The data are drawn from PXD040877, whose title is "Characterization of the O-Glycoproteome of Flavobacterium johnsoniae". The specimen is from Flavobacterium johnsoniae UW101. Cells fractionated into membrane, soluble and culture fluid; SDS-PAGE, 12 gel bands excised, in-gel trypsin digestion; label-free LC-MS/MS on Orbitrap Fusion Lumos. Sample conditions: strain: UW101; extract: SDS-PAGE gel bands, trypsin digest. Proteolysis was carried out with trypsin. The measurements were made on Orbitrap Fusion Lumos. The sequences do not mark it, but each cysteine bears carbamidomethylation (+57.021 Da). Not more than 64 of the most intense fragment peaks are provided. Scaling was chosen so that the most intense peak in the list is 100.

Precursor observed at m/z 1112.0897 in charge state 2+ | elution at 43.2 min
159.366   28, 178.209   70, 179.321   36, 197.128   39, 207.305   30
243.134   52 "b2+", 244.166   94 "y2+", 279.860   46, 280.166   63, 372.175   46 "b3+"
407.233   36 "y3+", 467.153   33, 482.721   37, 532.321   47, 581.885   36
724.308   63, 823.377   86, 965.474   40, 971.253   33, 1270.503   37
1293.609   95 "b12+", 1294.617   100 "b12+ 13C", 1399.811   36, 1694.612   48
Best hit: EIEVPSHDGVMVPLSIIYPK [90%]
Modified residues: none; Chemical formula: C102H163N23O30S; Calculated mass: 2222.1657 Da; Cleavages seen: 5 of 19; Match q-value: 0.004; Species: Flavobacterium johnsoniae; Measured neutral mass: 2222.165 Da